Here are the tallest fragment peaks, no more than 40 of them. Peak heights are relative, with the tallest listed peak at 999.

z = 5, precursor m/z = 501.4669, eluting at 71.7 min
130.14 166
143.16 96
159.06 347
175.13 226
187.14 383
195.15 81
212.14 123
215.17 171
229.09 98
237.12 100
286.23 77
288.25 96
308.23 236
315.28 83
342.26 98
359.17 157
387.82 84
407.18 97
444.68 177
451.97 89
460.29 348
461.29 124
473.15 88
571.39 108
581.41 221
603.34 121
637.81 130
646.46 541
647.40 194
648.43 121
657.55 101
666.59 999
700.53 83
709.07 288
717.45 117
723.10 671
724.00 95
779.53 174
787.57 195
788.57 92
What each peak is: 143.16 [a2], 159.06 [W immonium], 175.13 [y1], 308.23 [b3], 342.26 [y3-NH3], 359.17 [y3], 407.18 [b4], 460.29 [y4], 461.29 [y4 isotope], 646.46 [y5], 647.40 [y5 isotope], 666.59 [b13++], 717.45 [y6], 723.10 [b14++], 779.53 [b15++]
Call: AVHVKDDGLHGSDLIQTAWTLAR - good
Mods: none
Calculated monoisotopic mass: 2502.2979 Da
Explained intensity: 57%
Bonds covered: 10 of 22
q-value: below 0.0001
Protein's organism: Mycolicibacterium smegmatis
Order taken from the database: A1-H3, K5-D13, Q16-T17, L21-A22

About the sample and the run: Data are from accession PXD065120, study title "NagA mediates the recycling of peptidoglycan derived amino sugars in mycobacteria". Origin (species): Mycolicibacterium smegmatis. Conditions of this sample: material: whole cells; medium: Middlebrook 7H9; time: mid-exponential phase (OD600 0.8); genotype: wild type. Digest: trypsin. Data acquired on Orbitrap Fusion. The fragment scans are low resolution (about ±0.5 m/z).